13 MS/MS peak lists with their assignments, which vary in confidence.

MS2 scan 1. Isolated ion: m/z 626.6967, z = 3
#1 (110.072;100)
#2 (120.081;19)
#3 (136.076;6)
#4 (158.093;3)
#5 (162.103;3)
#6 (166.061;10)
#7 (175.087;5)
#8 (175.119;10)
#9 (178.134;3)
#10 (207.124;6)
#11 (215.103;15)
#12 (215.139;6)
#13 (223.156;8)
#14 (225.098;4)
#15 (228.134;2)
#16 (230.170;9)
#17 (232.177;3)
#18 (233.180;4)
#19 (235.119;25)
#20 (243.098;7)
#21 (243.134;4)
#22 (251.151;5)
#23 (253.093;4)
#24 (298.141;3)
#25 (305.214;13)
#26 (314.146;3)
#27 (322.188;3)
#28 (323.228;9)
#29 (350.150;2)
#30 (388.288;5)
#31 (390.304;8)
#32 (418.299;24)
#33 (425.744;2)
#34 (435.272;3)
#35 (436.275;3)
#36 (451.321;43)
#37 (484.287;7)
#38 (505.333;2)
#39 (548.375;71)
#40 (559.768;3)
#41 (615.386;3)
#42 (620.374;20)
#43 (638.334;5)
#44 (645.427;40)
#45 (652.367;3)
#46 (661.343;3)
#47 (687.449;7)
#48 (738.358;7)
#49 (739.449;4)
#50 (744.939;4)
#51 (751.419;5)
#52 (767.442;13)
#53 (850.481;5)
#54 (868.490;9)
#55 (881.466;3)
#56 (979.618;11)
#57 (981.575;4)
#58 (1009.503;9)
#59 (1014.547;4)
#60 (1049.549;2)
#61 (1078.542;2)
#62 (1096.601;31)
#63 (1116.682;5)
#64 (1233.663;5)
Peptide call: [TMTpro]-LW[Oxidation]FTLDHPPK[TMTpro] [fairly confident, 90%]
Modified residues: a TMTpro tag on the N-terminus, oxidation on W2 and a TMTpro tag on K10; Residues whose order the peaks leave open: none
Assigned peaks: immonium H at 110.072; immonium F at 120.081; internal HP-28 at 207.124; internal TL at 215.139; internal DH-28 at 225.098; internal HP at 235.119; internal DH at 253.093; whole tag at 305.214; internal W[Oxidation]F at 350.150; a1 at 390.304; b1 at 418.299; y1 at 451.321; y2 at 548.375; b2 at 620.374; y3 at 645.427; a3 at 739.449; b3 at 767.442; b4-18 at 850.481; b4 at 868.490; b5 at 981.575; b6 at 1096.601; b7 at 1233.663

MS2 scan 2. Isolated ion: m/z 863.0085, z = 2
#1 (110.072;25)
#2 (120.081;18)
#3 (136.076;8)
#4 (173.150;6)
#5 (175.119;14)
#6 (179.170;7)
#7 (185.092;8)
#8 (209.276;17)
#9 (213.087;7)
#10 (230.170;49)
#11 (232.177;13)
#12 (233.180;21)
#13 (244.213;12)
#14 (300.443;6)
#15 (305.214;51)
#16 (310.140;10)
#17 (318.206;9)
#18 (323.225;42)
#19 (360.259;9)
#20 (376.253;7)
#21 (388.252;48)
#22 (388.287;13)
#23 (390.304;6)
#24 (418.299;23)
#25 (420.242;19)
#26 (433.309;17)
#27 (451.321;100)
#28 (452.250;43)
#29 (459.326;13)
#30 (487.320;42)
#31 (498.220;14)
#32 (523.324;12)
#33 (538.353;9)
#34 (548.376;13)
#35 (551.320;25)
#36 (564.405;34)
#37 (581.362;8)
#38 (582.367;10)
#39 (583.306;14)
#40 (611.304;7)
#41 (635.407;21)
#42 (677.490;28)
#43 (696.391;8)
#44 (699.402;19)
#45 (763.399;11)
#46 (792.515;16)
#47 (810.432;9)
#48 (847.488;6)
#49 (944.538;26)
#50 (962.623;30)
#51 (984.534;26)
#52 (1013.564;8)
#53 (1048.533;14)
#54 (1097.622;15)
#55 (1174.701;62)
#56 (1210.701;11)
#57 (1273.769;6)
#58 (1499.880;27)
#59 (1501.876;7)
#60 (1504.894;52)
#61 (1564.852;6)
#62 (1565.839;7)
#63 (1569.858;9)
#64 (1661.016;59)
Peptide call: [TMTpro]-M[Oxidation]VPN[Deamidated]GLDILK[TMTpro] [confident, 98%]
Modified residues: a TMTpro tag on the N-terminus, oxidation on M1, deamidation on N4 and a TMTpro tag on K10; Residues whose order the peaks leave open: P3-N4, G5-L6
Assigned peaks: whole tag at 305.214; y1-18 at 433.309; y1 at 451.321; b1 at 452.250; b2-64 at 487.320; internal PN[Deamidated]GLD at 498.220; a2 at 523.324; b2 at 551.320; y2 at 564.405; internal PN[Deamidated]GLDI at 611.304; y3 at 677.490; b4-64 at 699.402; b4 at 763.399; y4 at 792.515; y6 at 962.623; b7-64 at 984.534; b7 at 1048.533; b8-64 at 1097.622; y8 at 1174.701; b9-64 at 1210.701; y9 at 1273.769

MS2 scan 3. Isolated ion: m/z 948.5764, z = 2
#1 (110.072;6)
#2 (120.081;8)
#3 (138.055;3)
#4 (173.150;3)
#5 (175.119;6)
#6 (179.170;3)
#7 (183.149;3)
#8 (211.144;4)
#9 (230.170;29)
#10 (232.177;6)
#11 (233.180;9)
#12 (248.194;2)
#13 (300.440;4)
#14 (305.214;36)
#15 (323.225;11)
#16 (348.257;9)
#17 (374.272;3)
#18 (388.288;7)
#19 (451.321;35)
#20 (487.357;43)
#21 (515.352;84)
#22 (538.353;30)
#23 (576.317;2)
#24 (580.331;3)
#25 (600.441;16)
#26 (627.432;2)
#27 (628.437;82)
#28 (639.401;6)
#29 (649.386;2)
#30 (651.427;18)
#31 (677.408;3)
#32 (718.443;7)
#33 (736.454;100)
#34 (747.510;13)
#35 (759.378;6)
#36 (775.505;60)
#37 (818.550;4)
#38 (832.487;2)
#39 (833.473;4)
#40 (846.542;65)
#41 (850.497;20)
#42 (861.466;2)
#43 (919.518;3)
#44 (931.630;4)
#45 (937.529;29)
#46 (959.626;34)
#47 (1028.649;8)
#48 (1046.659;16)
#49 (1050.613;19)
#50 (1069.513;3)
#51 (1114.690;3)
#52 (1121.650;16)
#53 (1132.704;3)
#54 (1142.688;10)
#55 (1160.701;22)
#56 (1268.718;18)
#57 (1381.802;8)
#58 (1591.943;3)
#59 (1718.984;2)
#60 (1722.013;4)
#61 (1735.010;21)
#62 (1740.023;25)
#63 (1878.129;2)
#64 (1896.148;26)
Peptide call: [TMTpro]-PIIFALSNPTSK[TMTpro] [confident, 99%]
Modified residues: a TMTpro tag on the N-terminus and a TMTpro tag on K12; Residues whose order the peaks leave open: P1-I2
Assigned peaks: immonium F at 120.081; whole tag at 305.214; a1 at 374.272; y1 at 451.321; a2 at 487.357; b2 at 515.352; y2 at 538.353; a3 at 600.441; b3 at 628.437; y3 at 639.401; y4-18 at 718.443; y4 at 736.454; a4 at 747.510; b4 at 775.505; a5 at 818.550; y5-18 at 832.487; y5-17 at 833.473; b5 at 846.542; y5 at 850.497; y6-18 at 919.518; a6 at 931.630; y6 at 937.529; b6 at 959.626; b7-18 at 1028.649; b7 at 1046.659; y7 at 1050.613; y8 at 1121.650; a8 at 1132.704; b8-18 at 1142.688; b8 at 1160.701; y9 at 1268.718; y10 at 1381.802; p at 1896.148

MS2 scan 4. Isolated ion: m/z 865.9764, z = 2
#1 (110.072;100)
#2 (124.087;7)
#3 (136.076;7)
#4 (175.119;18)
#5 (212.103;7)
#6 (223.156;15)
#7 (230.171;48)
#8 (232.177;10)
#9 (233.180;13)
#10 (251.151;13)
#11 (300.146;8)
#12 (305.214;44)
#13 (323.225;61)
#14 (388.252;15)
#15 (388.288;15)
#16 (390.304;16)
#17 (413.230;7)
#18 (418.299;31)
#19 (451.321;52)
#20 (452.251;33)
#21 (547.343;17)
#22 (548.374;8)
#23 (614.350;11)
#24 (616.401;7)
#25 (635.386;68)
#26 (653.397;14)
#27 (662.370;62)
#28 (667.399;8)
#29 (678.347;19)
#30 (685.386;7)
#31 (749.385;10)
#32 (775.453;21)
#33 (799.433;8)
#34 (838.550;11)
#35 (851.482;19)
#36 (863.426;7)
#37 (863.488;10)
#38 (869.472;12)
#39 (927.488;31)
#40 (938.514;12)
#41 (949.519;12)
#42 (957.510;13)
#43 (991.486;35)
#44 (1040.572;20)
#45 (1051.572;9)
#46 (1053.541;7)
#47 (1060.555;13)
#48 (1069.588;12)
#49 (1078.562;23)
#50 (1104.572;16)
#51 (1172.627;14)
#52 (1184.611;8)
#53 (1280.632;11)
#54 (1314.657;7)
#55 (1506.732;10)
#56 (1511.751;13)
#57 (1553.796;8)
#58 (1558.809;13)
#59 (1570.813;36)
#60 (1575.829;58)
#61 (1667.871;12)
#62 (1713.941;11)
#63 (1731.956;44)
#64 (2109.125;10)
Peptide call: [TMTpro]-LEDLSSEW[Oxidation]K[TMTpro] [fairly confident, 90%]
Modified residues: a TMTpro tag on the N-terminus, oxidation on W8 and a TMTpro tag on K9; Residues whose order the peaks leave open: none
Assigned peaks: whole tag at 305.214; a1 at 390.304; b1 at 418.299; y1 at 451.321; b2 at 547.343; y2-18 at 635.386; y2 at 653.397; b3 at 662.370; b4 at 775.453; y4 at 869.472; b6 at 949.519; y6-18 at 1051.572; b7-18 at 1060.555; y6 at 1069.588; b7 at 1078.562; y7 at 1184.611; b8 at 1280.632

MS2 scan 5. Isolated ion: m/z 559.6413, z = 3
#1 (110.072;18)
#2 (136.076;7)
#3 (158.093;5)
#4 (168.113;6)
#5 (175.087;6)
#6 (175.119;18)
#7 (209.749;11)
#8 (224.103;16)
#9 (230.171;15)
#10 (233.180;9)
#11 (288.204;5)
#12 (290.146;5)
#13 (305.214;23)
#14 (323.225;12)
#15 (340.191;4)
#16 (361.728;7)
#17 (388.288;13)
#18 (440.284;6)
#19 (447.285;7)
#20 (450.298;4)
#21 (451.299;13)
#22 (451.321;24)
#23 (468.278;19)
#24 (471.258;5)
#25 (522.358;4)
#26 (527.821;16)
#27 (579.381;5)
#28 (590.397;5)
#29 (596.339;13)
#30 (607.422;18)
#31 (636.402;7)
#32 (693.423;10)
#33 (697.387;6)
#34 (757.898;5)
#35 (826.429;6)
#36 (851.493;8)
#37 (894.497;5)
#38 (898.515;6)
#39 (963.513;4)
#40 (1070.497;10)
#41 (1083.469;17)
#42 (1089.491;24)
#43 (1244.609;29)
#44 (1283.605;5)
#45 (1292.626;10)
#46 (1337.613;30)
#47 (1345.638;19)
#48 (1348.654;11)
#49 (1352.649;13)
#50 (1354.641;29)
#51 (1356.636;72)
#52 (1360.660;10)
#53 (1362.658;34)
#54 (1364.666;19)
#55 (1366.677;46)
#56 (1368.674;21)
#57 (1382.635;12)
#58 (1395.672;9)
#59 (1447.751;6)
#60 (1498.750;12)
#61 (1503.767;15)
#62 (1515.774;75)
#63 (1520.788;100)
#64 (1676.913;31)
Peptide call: [TMTpro]-YQTEEDRK[TMTpro] [fairly confident, 90%]
Modified residues: a TMTpro tag on the N-terminus and a TMTpro tag on K8; Residues whose order the peaks leave open: none
Assigned peaks: immonium Y at 136.076; whole tag at 305.214; y3^2+ at 361.728; a1 at 440.284; y1 at 451.321; b1 at 468.278; y2-17 at 590.397; b2 at 596.339; y2 at 607.422; b3 at 697.387; b4 at 826.429; y4 at 851.493; y5-17 at 963.513; b6 at 1070.497; p at 1676.913

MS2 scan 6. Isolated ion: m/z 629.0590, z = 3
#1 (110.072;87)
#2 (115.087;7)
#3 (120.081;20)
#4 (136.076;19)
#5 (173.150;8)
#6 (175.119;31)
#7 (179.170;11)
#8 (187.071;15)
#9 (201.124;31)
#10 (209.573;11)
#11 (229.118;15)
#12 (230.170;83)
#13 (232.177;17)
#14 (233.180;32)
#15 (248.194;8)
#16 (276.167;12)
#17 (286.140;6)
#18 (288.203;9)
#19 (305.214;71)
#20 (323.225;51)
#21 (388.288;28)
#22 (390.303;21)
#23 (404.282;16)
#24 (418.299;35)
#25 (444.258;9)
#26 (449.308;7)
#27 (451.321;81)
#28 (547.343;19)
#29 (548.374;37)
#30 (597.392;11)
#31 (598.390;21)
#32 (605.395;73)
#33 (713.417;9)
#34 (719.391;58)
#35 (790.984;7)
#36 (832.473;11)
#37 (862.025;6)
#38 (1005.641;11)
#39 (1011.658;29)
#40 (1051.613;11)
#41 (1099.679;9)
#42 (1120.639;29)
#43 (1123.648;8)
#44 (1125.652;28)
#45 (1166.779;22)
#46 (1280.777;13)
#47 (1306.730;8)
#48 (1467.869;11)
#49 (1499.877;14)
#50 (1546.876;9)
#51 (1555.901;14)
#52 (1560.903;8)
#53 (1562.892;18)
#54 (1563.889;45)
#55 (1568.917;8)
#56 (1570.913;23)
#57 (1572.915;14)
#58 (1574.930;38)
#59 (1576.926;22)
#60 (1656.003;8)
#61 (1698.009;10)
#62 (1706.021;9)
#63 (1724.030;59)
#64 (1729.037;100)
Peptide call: unassigned

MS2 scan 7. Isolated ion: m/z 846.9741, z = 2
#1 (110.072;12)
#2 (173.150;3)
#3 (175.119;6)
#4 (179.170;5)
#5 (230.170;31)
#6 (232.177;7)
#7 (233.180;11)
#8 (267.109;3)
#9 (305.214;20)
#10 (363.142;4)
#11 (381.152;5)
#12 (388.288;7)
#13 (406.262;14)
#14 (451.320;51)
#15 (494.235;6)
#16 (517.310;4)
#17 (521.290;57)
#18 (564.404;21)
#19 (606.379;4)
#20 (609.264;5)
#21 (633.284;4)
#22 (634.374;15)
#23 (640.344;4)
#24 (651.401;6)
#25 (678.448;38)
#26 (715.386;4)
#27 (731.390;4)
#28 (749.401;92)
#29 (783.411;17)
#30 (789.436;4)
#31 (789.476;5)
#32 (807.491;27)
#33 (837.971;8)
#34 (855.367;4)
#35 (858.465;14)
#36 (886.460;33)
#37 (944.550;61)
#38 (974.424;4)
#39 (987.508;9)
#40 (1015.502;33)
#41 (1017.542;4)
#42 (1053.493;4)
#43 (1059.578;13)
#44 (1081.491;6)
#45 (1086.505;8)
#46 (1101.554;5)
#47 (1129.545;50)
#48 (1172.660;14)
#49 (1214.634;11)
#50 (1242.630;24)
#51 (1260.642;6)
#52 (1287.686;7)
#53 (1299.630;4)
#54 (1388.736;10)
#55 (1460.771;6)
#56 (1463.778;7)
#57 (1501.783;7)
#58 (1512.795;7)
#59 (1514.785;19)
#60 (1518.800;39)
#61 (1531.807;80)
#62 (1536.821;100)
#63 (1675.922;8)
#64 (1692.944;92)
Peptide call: [TMTpro]-TDLN[Deamidated]HENLK[TMTpro] [confident, 99%]
Modified residues: a TMTpro tag on the N-terminus, deamidation on N4 and a TMTpro tag on K9; Residues whose order the peaks leave open: none
Assigned peaks: immonium H at 110.072; internal HE at 267.109; whole tag at 305.214; internal HEN-18 at 363.142; internal HEN at 381.152; b1 at 406.262; y1 at 451.320; internal HENL at 494.235; b2 at 521.290; y2 at 564.404; a3 at 606.379; b3 at 634.374; y3 at 678.448; b4-18 at 731.390; b4 at 749.401; y4-18 at 789.476; y4 at 807.491; p-18^2+ at 837.971; a5 at 858.465; b5 at 886.460; y5 at 944.550; a6 at 987.508; b6 at 1015.502; y6 at 1059.578; a7 at 1101.554; b7 at 1129.545; y7 at 1172.660; a8 at 1214.634; b8 at 1242.630; y8 at 1287.686; p at 1692.944

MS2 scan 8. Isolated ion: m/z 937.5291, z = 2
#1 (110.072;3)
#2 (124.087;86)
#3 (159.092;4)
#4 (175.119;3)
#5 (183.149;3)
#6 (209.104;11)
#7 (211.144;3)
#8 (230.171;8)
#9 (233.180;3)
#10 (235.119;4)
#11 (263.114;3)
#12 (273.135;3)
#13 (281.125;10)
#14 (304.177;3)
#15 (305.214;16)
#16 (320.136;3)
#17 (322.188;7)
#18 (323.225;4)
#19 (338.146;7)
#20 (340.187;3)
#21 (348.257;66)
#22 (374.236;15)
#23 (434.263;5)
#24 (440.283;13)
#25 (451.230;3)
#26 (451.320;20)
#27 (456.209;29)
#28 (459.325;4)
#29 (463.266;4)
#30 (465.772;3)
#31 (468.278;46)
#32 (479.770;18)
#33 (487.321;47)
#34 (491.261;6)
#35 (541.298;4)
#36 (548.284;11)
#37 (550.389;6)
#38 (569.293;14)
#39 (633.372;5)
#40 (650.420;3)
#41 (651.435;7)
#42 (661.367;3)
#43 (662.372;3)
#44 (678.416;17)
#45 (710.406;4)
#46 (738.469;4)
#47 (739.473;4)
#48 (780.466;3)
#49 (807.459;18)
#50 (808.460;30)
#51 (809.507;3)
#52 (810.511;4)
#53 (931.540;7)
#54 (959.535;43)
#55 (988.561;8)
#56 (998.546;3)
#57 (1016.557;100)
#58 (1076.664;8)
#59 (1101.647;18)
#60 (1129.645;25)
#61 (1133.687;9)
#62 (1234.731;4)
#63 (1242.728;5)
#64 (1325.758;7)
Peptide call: [TMTpro]-C[Trioxidation]LATGPGIASTVK[TMTpro] [tentative, 40%]; another sequence or form [tentative, 60%]
Assigned peaks: whole tag at 305.214; y1 at 451.320; b1 at 456.209; a2 at 541.298; y2 at 550.389; b2 at 569.293; y3 at 651.435; y4 at 738.469; y5 at 809.507; y8 at 1076.664; y9 at 1133.687; y10 at 1234.731

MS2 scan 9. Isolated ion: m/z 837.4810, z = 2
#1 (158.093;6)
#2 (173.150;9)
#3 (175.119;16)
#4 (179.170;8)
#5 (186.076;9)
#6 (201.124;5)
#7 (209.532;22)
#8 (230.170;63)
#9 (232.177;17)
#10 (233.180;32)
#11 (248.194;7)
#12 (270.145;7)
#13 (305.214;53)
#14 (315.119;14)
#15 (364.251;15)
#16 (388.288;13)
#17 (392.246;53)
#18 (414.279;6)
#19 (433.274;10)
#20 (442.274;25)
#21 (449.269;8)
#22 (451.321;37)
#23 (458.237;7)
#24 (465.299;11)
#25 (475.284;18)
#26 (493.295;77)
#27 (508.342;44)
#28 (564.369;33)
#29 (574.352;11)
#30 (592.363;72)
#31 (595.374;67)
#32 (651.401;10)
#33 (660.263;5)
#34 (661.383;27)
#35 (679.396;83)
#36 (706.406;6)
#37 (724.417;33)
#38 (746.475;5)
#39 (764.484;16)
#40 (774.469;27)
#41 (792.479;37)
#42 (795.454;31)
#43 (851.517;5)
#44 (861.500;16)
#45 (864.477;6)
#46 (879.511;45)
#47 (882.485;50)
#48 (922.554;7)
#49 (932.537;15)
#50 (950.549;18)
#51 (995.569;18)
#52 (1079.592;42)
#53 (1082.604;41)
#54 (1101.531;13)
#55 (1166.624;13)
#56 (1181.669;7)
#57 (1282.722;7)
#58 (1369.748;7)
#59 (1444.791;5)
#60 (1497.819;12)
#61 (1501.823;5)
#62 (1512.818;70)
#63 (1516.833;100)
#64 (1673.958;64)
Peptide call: [TMTpro]-STVSLSAESGK[TMTpro] [confident, 99%]
Modified residues: a TMTpro tag on the N-terminus and a TMTpro tag on K11; Residues whose order the peaks leave open: none
Assigned peaks: internal TV at 201.124; whole tag at 305.214; a1 at 364.251; b1 at 392.246; y1 at 451.321; a2 at 465.299; b2-18 at 475.284; b2 at 493.295; y2 at 508.342; a3 at 564.369; b3-18 at 574.352; b3 at 592.363; y3 at 595.374; a4 at 651.401; b4-18 at 661.383; b4 at 679.396; y4-18 at 706.406; y4 at 724.417; a5 at 764.484; b5-18 at 774.469; b5 at 792.479; y5 at 795.454; a6 at 851.517; b6-18 at 861.500; y6-18 at 864.477; b6 at 879.511; y6 at 882.485; a7 at 922.554; b7-18 at 932.537; b7 at 950.549; y7 at 995.569; b8 at 1079.592; y8 at 1082.604; b9 at 1166.624; y9 at 1181.669; y10 at 1282.722; p at 1673.958

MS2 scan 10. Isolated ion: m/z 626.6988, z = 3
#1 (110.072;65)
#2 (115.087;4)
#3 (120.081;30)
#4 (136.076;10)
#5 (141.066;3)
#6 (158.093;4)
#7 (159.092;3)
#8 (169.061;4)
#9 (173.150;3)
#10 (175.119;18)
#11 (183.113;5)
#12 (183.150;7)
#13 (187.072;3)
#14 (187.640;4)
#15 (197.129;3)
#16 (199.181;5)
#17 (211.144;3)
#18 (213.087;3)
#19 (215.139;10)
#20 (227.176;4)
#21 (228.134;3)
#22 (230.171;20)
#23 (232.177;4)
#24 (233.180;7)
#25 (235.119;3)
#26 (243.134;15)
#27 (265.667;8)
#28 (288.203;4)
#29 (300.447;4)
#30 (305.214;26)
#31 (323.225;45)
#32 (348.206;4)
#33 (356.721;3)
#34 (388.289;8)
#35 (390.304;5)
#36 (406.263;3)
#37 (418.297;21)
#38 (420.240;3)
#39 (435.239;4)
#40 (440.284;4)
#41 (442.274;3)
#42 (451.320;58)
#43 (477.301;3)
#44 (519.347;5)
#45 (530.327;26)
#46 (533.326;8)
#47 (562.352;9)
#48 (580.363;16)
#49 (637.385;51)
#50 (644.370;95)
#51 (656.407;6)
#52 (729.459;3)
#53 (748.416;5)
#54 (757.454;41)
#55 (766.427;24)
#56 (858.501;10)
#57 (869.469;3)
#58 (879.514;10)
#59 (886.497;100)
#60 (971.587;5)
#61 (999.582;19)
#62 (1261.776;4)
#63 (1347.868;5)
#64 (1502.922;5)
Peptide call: [TMTpro]-PQNLEILEGEK[TMTpro] [confident, 99%]
Modified residues: a TMTpro tag on the N-terminus and a TMTpro tag on K11; Residues whose order the peaks leave open: P1-Q2
Assigned peaks: internal EG-18 at 169.061; internal EG at 187.072; internal IL-28 at 199.181; internal LE-28 at 215.139; internal IL at 227.176; internal NL at 228.134; internal LE at 243.134; whole tag at 305.214; y1 at 451.320; b2 at 530.327; y2-18 at 562.352; y2 at 580.363; y3 at 637.385; b3 at 644.370; a4 at 729.459; y4-18 at 748.416; b4 at 757.454; y4 at 766.427; a5 at 858.501; b5-17 at 869.469; y5 at 879.514; b5 at 886.497; a6 at 971.587; b6 at 999.582

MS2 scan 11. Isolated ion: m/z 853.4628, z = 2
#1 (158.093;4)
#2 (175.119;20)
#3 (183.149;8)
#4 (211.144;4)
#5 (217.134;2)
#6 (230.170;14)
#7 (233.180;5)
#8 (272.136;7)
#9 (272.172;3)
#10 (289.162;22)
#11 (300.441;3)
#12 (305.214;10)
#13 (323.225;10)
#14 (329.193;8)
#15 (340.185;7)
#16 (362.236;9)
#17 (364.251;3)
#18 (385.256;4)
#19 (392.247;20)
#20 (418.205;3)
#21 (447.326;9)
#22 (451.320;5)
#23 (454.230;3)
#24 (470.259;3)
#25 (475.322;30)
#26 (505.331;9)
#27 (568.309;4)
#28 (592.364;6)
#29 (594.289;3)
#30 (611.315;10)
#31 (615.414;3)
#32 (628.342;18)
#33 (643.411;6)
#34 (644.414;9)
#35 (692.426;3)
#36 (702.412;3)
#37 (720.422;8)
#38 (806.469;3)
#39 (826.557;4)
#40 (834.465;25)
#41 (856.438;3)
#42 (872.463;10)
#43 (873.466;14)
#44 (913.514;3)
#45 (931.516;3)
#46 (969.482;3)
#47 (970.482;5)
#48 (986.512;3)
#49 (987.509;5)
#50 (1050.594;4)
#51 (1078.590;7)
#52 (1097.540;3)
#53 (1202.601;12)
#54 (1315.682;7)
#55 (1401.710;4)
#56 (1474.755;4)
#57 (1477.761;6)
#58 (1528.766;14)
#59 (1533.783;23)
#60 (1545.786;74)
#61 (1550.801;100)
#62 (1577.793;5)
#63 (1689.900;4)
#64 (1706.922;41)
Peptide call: [TMTpro]-SISQNPFPIENR [confident, 99%]
Modified residues: a TMTpro tag on the N-terminus; Residues whose order the peaks leave open: P8-I9
Assigned peaks: y1-17 at 158.093; y1 at 175.119; y2-17 at 272.136; y2 at 289.162; whole tag at 305.214; internal PIE at 340.185; a1 at 364.251; b1 at 392.247; y3 at 418.205; internal PIEN at 454.230; b2 at 505.331; b3 at 592.364; y5-17 at 611.315; y5 at 628.342; a4 at 692.426; b4-18 at 702.412; b4 at 720.422; a5 at 806.469; b5 at 834.465; y7 at 872.463; b6-18 at 913.514; b6 at 931.516; y8-17 at 969.482; y8 at 986.512; a7 at 1050.594; b7 at 1078.590; y9-17 at 1097.540

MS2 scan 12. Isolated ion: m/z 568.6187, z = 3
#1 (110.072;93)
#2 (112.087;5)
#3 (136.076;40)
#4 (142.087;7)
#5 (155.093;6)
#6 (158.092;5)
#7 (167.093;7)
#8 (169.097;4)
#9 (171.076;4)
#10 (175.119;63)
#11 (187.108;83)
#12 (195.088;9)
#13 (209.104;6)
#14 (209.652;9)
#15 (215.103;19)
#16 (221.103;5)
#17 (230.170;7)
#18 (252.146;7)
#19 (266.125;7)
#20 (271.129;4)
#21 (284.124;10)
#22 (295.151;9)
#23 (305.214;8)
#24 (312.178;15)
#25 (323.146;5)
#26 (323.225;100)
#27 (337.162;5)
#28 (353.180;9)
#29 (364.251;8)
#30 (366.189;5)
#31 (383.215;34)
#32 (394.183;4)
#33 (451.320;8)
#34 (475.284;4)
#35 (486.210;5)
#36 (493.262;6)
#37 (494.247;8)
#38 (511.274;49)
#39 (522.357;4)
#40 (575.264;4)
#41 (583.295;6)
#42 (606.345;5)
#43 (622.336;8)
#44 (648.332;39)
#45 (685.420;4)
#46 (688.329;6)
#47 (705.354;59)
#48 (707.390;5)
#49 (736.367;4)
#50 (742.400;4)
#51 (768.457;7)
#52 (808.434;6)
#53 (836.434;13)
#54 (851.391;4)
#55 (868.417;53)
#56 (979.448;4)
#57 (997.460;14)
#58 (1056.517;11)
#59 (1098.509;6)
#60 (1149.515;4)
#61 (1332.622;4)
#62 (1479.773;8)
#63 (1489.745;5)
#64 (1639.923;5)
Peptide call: [TMTpro]-DVSTEYGHQAHR [confident, 99%]
Modified residues: a TMTpro tag on the N-terminus; Residues whose order the peaks leave open: D1-S3
Assigned peaks: immonium H at 110.072; immonium R-17 at 112.087; immonium Y at 136.076; y1-17 at 158.092; internal GH-28 at 167.093; internal VS-18 at 169.097; y1 at 175.119; internal VS at 187.108; internal GH at 195.088; internal AH at 209.104; internal HQ at 266.125; y2-17 at 295.151; whole tag at 305.214; y2 at 312.178; internal GHQ at 323.146; internal HQA at 337.162; y6^2+ at 353.180; y3-17 at 366.189; y3 at 383.215; internal GHQA at 394.183; internal YGHQ at 486.210; y4-18 at 493.262; y4-17 at 494.247; y4 at 511.274; b3 at 606.345; y5 at 648.332; y6-17 at 688.329; y6 at 705.354; b4 at 707.390; a5 at 808.434; b5 at 836.434; y7-17 at 851.391; y7 at 868.417; y8-18 at 979.448; y8 at 997.460; b7 at 1056.517; y9 at 1098.509

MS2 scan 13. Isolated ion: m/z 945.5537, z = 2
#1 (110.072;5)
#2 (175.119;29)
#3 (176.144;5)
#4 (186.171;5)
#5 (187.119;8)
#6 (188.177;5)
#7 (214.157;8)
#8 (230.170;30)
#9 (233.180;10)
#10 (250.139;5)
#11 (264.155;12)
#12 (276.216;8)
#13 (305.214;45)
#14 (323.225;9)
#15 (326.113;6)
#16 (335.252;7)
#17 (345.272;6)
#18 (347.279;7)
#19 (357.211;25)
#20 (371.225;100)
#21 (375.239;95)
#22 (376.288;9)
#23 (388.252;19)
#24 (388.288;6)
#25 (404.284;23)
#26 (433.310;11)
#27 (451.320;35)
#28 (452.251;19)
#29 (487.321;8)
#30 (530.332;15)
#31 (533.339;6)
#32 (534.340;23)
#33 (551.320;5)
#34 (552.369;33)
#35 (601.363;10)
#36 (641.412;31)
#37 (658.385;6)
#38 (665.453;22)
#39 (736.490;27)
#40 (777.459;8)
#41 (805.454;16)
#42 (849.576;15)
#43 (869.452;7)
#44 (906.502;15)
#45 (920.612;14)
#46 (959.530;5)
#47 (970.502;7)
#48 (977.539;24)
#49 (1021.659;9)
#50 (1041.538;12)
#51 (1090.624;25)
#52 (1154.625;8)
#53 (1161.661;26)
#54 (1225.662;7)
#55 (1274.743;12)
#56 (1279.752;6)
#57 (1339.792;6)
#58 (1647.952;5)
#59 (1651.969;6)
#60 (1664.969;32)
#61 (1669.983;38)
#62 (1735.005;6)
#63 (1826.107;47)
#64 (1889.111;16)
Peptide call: [TMTpro]-M[Oxidation]VNGFTALALTK[TMTpro] [confident, 99%]
Modified residues: a TMTpro tag on the N-terminus, oxidation on M1 and a TMTpro tag on K12; Residues whose order the peaks leave open: N3-F5
Assigned peaks: whole tag at 305.214; internal TALA at 357.211; y1-18 at 433.310; y1 at 451.320; b1 at 452.251; b2-64 at 487.321; b2 at 551.320; y2 at 552.369; b3-64 at 601.363; b4-64 at 658.385; y3 at 665.453; y4 at 736.490; b5-64 at 805.454; y5 at 849.576; b5 at 869.452; b6-64 at 906.502; y6 at 920.612; b6 at 970.502; b7-64 at 977.539; y7 at 1021.659; b7 at 1041.538; b8-64 at 1090.624; b8 at 1154.625; b9-64 at 1161.661; b9 at 1225.662; b10-64 at 1274.743; y10 at 1339.792

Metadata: The sample material stems from Homo sapiens. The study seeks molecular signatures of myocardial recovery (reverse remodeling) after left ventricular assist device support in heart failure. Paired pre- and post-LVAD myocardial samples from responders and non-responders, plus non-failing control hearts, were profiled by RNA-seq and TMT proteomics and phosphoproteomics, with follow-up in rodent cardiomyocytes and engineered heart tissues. Enzyme: trypsin. The measurements were made on Q Exactive HF-X. Where isotope peaks gave a fragment's charge, it was converted to its singly charged m/z.